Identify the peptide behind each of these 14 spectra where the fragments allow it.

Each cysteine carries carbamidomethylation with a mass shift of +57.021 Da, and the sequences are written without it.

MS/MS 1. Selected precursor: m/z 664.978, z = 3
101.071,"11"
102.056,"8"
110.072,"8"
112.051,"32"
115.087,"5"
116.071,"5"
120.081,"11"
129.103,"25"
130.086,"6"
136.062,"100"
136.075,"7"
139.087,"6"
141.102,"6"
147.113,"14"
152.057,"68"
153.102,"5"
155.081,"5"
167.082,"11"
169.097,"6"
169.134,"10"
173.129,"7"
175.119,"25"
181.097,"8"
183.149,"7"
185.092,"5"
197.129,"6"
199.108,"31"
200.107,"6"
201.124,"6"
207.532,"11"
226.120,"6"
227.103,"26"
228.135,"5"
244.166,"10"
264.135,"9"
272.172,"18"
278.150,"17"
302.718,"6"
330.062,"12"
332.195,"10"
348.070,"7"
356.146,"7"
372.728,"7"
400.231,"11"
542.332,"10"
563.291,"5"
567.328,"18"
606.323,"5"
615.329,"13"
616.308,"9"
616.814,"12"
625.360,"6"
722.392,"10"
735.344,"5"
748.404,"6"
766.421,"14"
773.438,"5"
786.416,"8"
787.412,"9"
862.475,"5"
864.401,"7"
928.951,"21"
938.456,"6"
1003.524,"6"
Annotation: 175.119 (y1+ +R); 400.231 (y3+ +PQ); 864.401 (y7+); 199.108 (b2+ +TP); 766.421 (y7-H3PO4+); 181.097 (b2-H2O+); 278.150 (b3-H2O+); 101.071 (imm Q)
Assignment: TPPPQSLT[+79.9663]VQPVTS[+79.9663]PQR (50%); TPPPQS[+79.9663]LTVQPVTS[+79.9663]PQR (20%); TPPPQSLT[+79.9663]VQPVT[+79.9663]SPQR (10%)
Localization is not certain.

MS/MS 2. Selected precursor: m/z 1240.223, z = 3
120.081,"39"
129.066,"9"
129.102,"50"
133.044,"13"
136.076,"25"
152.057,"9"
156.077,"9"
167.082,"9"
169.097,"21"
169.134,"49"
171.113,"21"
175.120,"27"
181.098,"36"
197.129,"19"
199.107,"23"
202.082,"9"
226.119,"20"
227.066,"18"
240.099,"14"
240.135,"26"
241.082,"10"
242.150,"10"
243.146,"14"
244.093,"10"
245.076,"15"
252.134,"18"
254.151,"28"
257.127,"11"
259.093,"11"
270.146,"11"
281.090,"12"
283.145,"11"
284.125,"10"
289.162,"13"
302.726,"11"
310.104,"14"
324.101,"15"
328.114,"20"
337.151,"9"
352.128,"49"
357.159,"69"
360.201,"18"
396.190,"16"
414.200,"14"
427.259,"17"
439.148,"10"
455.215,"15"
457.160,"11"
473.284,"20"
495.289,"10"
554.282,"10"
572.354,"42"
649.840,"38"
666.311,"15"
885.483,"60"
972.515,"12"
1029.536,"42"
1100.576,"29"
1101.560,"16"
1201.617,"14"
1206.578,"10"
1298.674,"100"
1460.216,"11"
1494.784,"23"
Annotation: 175.120 (y1+ +R); 289.162 (y2+ +N); 360.201 (y3+ +A); 473.284 (y4+ +L); 572.354 (y5+ +V); 885.483 (y8+ +PTD); 972.515 (y9+ +S); 1029.536 (y10+ +G); 1100.576 (y11+ +A); 1201.617 (y12+ +T); 1298.674 (y13+ +P); 649.840 (y13++); 1494.784 (y15+ +PV); 281.090 (b2+ +S[+79.9663]L); 352.128 (b3+ +A); 254.151 (b3-H3PO4+); 495.289 (b5-H3PO4+); 129.066 (internal AG); 169.134 (internal PV-CO); 171.113 (internal PT-CO); 181.098 (internal PT-H2O); 197.129 (internal PV); 199.107 (internal PT); 202.082 (internal NS); 242.150 (internal LQ); 244.093 (internal DQ); 252.134 (internal PTA-H2O); 257.127 (internal QQ); 270.146 (internal PTA); 324.101 (internal YC); 357.159 (internal CPV); 414.200 (internal PTAGS); 120.081 (imm F); 133.044 (imm C(cam)); 136.076 (imm Y)
Assignment: S[+79.9663]LALQQNSDQEGMNSAFYCPVPTAGSPTDVLANR (90%)

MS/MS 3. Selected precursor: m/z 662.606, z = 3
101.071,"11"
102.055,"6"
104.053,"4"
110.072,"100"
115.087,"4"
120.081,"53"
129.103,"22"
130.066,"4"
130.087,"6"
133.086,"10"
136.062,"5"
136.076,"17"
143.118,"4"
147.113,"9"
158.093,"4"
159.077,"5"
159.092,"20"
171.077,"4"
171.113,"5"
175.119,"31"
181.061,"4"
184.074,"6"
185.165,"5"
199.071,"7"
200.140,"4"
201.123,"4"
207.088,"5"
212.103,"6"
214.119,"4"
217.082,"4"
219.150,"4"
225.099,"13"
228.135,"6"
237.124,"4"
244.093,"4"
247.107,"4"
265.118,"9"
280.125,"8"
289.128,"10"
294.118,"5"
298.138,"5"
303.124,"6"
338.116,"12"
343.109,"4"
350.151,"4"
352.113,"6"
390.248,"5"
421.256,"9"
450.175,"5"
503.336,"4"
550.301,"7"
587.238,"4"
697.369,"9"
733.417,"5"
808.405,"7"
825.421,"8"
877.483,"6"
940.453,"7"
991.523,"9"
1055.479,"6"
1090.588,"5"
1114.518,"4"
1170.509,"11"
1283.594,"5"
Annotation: 175.119 (y1+ +R); 421.256 (y3+ +FV); 550.301 (y4+ +E); 697.369 (y5+ +F); 825.421 (y6+ +Q); 940.453 (y7+ +D); 1055.479 (y8+ +D); 1170.509 (y9+ +D); 1283.594 (y10+ +L); 225.099 (b2+ +HS); 352.113 (b6++); 158.093 (y1-NH3+); 808.405 (y6-NH3+); 207.088 (b2-H2O+); 294.118 (b3-H2O+); 303.124 (b6-H3PO4++); 343.109 (b6-H2O++); 244.093 (internal DQ); 101.071 (imm Q); 102.055 (imm E); 110.072 (imm H); 120.081 (imm F)
Assignment: HSSSS[+79.9663]HLDDDQFEFVR (40%); HSS[+79.9663]SSHLDDDQFEFVR (35%); HSSS[+79.9663]SHLDDDQFEFVR (25%)
Localization is not certain.

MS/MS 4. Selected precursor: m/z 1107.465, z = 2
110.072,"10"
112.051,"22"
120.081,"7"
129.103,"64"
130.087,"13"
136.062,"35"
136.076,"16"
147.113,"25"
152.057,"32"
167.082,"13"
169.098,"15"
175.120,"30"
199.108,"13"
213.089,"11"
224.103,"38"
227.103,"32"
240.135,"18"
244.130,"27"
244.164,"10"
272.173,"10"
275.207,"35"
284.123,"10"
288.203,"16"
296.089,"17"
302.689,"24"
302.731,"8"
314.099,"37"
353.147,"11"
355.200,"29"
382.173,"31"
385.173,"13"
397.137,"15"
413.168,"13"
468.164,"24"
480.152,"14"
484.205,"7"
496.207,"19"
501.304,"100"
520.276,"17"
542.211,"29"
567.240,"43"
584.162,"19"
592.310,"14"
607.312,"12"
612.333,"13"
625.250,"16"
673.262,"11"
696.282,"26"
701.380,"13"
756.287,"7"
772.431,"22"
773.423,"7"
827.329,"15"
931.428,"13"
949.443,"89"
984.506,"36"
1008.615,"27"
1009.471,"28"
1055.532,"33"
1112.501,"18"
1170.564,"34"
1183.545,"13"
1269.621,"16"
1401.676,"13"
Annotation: 147.113 (y1+ +K); 520.276 (y6+); 607.312 (y7+ +S); 949.443 (y11+); 1112.501 (y12+ +Y); 1183.545 (y13+ +A); 129.103 (y1-H2O+); 130.087 (y1-NH3+); 931.428 (y11-H2O+); 480.152 (b5-H3PO4+); 136.076 (imm Y)
Assignment: T[+79.9663]GSAT[+79.9663]PLGSVAYPGGMSGGTGTK (50%); TGS[+79.9663]AT[+79.9663]PLGSVAYPGGMSGGTGTK (20%); TGSAT[+79.9663]PLGS[+79.9663]VAYPGGMSGGTGTK (10%)
Localization is not certain.

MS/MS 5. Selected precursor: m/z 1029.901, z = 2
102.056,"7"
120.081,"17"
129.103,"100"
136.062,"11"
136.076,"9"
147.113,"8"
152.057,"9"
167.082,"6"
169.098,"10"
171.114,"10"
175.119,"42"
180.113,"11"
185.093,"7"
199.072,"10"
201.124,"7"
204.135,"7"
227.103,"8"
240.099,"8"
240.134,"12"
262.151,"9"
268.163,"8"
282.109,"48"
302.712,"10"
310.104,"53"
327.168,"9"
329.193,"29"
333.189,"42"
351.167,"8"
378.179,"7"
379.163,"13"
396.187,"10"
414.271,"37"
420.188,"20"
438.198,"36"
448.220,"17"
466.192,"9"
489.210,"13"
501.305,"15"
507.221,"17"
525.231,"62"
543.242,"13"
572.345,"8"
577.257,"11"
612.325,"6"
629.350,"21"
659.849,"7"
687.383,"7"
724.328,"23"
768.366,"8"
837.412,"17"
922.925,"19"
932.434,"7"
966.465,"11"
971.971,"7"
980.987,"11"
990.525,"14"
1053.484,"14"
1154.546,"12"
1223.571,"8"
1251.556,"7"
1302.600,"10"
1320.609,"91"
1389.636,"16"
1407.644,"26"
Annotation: 175.119 (y1+ +R); 262.151 (y2+ +S); 333.189 (y3+ +A); 448.220 (y4+ +D); 577.257 (y5+ +E); 724.328 (y6+ +F); 837.412 (y7+ +I); 966.465 (y8+ +E); 1053.484 (y9+ +S); 1154.546 (y10+ +T); 1223.571 (y11-H3PO4+); 1320.609 (y12-H3PO4+); 1407.644 (y13-H3PO4+); 768.366 (y14-H3PO4++); 199.072 (b2-H3PO4+); 543.242 (b5-H3PO4+); 102.056 (imm E); 120.081 (imm F)
Assignment: [+42.0106]-S[+79.9663]SEKSPS[+79.9663]TSEIFEDASR (65%); [+42.0106]-SS[+79.9663]EKSPS[+79.9663]TSEIFEDASR (15%); [+42.0106]-S[+79.9663]SEKSPST[+79.9663]SEIFEDASR (5%); [+42.0106]-SSEKS[+79.9663]PS[+79.9663]TSEIFEDASR (5%)
Localization is not certain.

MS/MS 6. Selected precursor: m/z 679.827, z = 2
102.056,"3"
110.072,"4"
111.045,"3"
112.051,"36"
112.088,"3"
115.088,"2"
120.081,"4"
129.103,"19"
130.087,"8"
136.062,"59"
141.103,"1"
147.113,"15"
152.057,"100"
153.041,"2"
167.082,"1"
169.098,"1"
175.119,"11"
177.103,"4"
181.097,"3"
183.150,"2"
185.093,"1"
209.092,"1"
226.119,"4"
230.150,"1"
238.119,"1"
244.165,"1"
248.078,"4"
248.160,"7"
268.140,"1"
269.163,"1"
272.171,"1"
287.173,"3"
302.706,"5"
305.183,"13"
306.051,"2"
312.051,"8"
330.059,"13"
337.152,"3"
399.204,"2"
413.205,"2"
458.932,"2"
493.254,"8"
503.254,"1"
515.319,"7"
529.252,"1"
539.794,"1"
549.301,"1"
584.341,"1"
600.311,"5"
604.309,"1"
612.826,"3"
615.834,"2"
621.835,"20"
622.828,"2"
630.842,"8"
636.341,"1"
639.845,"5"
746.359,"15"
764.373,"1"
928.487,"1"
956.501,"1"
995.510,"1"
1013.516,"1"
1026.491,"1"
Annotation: 147.113 (y1+ +K); 248.160 (y2+ +T); 305.183 (y3+ +G); 515.319 (y5+ +PL); 209.092 (b2+ +[-17.0265]-QP); 337.152 (b3+ +Q); 493.254 (b4+ +R); 129.103 (y1-H2O+); 130.087 (y1-NH3+); 230.150 (y2-H2O+); 287.173 (y3-H2O+); 584.341 (y6-H3PO4+); 746.359 (b7-H3PO4+); 956.501 (b9-H3PO4+); 1013.516 (b10-H3PO4+); 181.097 (a2+); 630.842 (precursor-H3PO4++); 112.088 (imm R-NH3)
Assignment: [-17.0265]-QPQRPSS[+79.9663]PLGTK (85%); [-17.0265]-QPQRPS[+79.9663]SPLGTK (10%)
Localization is not certain.

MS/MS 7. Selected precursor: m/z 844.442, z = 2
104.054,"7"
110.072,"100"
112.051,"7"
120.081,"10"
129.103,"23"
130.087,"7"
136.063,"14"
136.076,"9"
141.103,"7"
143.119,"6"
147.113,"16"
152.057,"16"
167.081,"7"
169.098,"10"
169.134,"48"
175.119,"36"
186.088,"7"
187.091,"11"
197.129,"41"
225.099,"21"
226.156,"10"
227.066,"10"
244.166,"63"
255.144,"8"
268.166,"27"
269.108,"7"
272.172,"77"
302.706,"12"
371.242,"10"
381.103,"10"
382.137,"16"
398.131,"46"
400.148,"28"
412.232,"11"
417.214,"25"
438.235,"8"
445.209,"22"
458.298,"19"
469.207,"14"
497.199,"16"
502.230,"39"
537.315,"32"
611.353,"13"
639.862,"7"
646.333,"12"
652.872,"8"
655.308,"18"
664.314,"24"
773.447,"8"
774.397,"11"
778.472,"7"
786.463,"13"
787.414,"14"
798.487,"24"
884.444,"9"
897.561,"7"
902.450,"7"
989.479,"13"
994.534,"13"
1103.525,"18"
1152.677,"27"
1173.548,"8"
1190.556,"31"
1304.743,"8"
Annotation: 147.113 (y1+ +K); 798.487 (y7+); 897.561 (y8+ +V); 1152.677 (y11+ +PSA); 197.129 (b2+ +PV); 268.166 (b3+ +A); 129.103 (y1-H2O+); 130.087 (y1-NH3+); 611.353 (y12-H3PO4++); 438.235 (b5-H3PO4+); 169.134 (a2+)
Assignment: PVATS[+79.9663]PSAVPRPTTVK (85%)

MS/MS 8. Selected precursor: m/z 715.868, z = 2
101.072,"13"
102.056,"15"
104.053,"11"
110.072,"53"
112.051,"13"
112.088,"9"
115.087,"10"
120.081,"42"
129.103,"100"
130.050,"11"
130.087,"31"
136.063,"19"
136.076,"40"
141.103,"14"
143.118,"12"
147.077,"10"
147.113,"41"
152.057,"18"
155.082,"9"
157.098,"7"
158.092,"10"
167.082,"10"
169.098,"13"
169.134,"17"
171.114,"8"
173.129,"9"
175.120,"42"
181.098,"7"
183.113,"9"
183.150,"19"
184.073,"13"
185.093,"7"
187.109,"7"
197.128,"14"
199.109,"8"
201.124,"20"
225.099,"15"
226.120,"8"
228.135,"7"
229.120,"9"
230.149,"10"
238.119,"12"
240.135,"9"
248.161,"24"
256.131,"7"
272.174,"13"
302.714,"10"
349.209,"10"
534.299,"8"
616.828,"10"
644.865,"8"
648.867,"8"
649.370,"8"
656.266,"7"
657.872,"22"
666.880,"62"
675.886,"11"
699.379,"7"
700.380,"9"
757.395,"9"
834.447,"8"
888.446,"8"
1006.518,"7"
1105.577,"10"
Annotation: 147.113 (y1+ +K); 248.161 (y2+ +T); 349.209 (y3+ +T); 129.103 (y1-H2O+); 130.087 (y1-NH3+); 230.149 (y2-H2O+); 1006.518 (y9-H3PO4+); 1105.577 (y10-H3PO4+); 666.880 (precursor-H3PO4++); 102.056 (imm E); 112.088 (imm R-NH3)
Assignment: KVVT[+79.9663]RETSTTTK (35%); KVVTRET[+79.9663]STTTK (20%); KVVTRETS[+79.9663]TTTK (20%); KVVTRETST[+79.9663]TTK (10%)
Localization is not certain.

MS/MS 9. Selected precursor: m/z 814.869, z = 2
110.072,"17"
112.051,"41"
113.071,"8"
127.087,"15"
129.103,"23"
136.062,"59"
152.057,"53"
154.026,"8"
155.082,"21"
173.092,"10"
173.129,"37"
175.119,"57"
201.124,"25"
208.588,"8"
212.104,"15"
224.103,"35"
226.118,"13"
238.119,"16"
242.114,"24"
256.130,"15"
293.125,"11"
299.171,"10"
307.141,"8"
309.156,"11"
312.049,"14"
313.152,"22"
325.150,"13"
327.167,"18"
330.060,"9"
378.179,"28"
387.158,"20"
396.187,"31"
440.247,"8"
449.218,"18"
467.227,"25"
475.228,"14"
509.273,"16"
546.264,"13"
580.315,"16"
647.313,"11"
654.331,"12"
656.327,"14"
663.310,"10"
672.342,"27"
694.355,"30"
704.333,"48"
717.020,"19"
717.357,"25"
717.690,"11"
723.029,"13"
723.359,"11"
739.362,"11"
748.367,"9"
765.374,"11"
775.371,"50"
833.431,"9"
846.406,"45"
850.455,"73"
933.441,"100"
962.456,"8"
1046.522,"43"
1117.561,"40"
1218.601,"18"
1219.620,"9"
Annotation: 175.119 (y1+ +R); 475.228 (y4+ +GNE); 546.264 (y5+ +A); 647.313 (y6+ +T); 704.333 (y7+ +G); 775.371 (y8+ +A); 846.406 (y9+ +A); 933.441 (y10+ +S); 467.227 (y10++); 1046.522 (y11+ +L); 1117.561 (y12+ +A); 1218.601 (y13+ +T); 242.114 (b3-H3PO4+); 313.152 (b4-H3PO4+)
Assignment: AST[+79.9663]ATALSAAGTAGNER (55%); AS[+79.9663]TATALSAAGTAGNER (45%)
Localization is not certain.

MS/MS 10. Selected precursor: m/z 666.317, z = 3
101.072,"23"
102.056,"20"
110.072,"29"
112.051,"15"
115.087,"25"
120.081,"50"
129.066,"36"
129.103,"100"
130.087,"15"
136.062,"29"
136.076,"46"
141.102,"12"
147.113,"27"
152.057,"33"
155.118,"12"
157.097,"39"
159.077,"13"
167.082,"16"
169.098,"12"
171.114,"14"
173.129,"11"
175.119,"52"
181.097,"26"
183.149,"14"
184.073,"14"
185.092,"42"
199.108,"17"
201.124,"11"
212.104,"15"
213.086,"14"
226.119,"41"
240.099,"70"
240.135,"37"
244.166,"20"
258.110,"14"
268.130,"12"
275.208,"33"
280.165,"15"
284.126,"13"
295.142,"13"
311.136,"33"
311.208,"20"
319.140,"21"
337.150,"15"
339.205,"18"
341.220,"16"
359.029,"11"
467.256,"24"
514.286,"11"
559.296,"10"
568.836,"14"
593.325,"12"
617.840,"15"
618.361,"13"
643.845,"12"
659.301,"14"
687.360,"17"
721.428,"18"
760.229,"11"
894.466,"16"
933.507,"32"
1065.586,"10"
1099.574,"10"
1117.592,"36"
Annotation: 147.113 (y1+ +K); 275.208 (y2+ +K); 721.428 (y6+); 933.507 (y8+ +PD); 467.256 (y8++); 1117.592 (y10+ +PS); 559.296 (y10++); 258.110 (b2+ +EQ); 129.103 (y1-H2O+); 130.087 (y1-NH3+); 1099.574 (y10-H2O+); 240.099 (b2-H2O+); 311.136 (b3-H2O+); 102.056 (a1+); 284.126 (internal PDA); 659.301 (internal PDAFLD); 101.072 (imm Q); 120.081 (imm F)
Assignment: EQASS[+79.9663]PTVPSPDAFLDKK (60%); EQAS[+79.9663]SPTVPSPDAFLDKK (25%)
Localization is not certain.

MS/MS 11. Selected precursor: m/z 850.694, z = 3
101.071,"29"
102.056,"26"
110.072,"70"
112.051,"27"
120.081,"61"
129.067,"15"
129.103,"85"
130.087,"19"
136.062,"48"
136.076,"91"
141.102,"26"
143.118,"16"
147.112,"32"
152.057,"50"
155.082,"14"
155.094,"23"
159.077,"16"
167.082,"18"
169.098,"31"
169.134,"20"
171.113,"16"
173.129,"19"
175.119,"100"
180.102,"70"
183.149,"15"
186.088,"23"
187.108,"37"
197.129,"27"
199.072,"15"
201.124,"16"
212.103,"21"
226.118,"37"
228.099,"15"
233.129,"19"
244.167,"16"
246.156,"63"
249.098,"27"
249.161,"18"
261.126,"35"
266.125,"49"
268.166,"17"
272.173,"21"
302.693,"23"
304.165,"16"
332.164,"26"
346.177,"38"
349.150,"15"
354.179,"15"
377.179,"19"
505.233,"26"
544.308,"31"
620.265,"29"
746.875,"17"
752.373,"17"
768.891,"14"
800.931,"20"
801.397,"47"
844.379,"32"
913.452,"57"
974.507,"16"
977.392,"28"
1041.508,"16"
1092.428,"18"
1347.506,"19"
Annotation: 175.119 (y1+ +R); 377.179 (y3+ +SD); 505.233 (y4+ +Q); 620.265 (y5+ +D); 977.392 (y9+); 1092.428 (y10+ +D); 266.125 (b2+ +HQ); 1347.506 (y13-H2O+); 249.098 (b2-NH3+); 974.507 (b10-H3PO4+); 268.166 (internal PLG); 101.071 (imm Q); 102.056 (imm E); 110.072 (imm H)
Assignment: HQPLGLS[+79.9663]TASIGSEDGANDDQSDR (50%); HQPLGLST[+79.9663]ASIGSEDGANDDQSDR (20%); HQPLGLSTAS[+79.9663]IGSEDGANDDQSDR (10%)
Localization is not certain.

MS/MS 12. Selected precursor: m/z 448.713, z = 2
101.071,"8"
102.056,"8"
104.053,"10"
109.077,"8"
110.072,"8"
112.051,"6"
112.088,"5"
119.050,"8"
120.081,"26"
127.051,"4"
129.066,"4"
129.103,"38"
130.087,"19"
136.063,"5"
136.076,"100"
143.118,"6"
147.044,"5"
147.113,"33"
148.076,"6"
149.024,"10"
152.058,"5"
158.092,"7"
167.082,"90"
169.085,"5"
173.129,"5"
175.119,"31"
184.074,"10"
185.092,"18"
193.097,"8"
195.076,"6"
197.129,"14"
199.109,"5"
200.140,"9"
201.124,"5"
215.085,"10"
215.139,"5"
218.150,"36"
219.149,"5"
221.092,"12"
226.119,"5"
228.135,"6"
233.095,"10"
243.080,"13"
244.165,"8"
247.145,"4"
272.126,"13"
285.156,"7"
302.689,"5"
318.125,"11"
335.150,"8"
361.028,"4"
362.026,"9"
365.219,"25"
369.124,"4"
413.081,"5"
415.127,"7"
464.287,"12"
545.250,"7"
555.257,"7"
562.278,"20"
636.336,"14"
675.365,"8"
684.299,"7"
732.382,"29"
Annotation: 147.113 (y1+ +K); 218.150 (y2+ +A); 365.219 (y3+ +F); 464.287 (y4+ +V); 636.336 (y6+ +GD); 129.103 (y1-H2O+); 130.087 (y1-NH3+); 200.140 (y2-H2O+); 201.124 (y2-NH3+); 243.080 (b2-H2O+); 415.127 (b4-H2O+); 102.056 (a1+); 233.095 (a2+); 272.126 (internal GDV); 104.053 (imm M); 120.081 (imm F)
Assignment: EMGDVFAK (99%)

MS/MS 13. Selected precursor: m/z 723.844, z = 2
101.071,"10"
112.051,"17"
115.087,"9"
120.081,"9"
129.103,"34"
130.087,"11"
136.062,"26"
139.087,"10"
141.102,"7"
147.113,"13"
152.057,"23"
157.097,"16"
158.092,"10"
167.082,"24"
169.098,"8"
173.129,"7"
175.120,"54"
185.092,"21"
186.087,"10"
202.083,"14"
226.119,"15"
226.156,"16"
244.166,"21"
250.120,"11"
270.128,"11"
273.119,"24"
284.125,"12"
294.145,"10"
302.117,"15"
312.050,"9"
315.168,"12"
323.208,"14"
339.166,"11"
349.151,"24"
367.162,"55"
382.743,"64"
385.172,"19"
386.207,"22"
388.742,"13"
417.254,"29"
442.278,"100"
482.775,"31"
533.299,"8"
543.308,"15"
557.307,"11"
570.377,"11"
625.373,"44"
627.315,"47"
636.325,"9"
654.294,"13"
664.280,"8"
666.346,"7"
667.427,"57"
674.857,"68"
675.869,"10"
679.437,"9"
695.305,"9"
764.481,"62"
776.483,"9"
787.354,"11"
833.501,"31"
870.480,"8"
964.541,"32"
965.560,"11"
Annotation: 175.120 (y1+ +R); 442.278 (y4+ +PAV); 570.377 (y5+ +K); 667.427 (y6+ +P); 764.481 (y7+ +P); 382.743 (y7++); 284.125 (b3+ +[-17.0265]-QAT); 385.172 (b4+ +T); 158.092 (y1-NH3+); 833.501 (y8-H3PO4+); 417.254 (y8-H3PO4++); 964.541 (y9-H3PO4+); 482.775 (y9-H3PO4++); 533.299 (y10-H3PO4++); 367.162 (b4-H2O+); 674.857 (precursor-H3PO4++); 141.102 (internal PA-CO); 169.098 (internal PA); 226.156 (internal PK); 323.208 (internal PPK); 101.071 (imm Q)
Assignment: [-17.0265]-QATTMS[+79.9663]PPKPAVR (99%)

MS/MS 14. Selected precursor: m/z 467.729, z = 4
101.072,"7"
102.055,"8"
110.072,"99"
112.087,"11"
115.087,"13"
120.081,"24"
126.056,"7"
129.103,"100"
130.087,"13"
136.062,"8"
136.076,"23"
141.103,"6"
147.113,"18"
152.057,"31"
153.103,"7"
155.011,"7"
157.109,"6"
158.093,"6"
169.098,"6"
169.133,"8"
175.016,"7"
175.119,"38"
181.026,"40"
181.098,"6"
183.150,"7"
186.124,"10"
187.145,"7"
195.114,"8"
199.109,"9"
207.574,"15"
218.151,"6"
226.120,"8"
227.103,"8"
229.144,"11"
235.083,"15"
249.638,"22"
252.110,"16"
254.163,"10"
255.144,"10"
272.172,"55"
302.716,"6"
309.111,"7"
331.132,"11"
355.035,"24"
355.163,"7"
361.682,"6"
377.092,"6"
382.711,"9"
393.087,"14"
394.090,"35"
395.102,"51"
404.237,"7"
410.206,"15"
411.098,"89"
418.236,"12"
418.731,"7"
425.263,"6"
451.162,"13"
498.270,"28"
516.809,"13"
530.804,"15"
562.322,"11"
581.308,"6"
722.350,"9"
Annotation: 175.119 (y1+ +R); 272.172 (y2+ +P); 498.270 (y4+ +PE); 249.638 (y4++); 252.110 (b2+ +NH); 157.109 (y1-H2O+); 158.093 (y1-NH3+); 254.163 (y2-H2O+); 255.144 (y2-NH3+); 581.308 (y5-H3PO4+); 235.083 (b2-NH3+); 101.072 (imm Q); 102.055 (imm E); 110.072 (imm H); 112.087 (imm R-NH3)
Assignment: NHNSQRPQVKT[+79.9663]PEPR (75%); NHNS[+79.9663]QRPQVKTPEPR (15%)
Localization is not certain.

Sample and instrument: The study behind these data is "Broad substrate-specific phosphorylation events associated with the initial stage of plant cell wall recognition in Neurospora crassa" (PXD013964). The sample was obtained from Neurospora crassa. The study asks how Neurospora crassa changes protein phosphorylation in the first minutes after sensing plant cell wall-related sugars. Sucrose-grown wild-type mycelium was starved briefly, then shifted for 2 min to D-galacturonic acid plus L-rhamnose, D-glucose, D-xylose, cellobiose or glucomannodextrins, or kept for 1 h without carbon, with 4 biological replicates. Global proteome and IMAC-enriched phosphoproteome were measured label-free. Digest: trypsin. Mass spectrometer used: Q Exactive.